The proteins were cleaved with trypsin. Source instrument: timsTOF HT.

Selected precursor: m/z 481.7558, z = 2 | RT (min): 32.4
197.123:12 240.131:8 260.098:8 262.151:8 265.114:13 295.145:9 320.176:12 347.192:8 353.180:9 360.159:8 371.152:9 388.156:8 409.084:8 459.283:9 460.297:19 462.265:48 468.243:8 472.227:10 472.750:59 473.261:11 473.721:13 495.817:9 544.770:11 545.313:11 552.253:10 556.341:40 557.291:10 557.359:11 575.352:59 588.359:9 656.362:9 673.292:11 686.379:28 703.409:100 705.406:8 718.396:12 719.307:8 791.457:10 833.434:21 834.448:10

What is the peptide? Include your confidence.
QMQISLSR
Confidence: very strong
Lower-ranked matches: none

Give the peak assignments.
* 262.151 = y2
* 462.265 = y4
* 472.750 = precursor-H2O 2+
* 575.352 = y5
* 686.379 = y6-NH3
* 703.409 = y6
* 834.448 = y7

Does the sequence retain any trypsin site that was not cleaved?
The peptide contains none.

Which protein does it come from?
FHA domain-containing protein (NEF87_001400, A0ABY6HNN0), residues 13 to 20.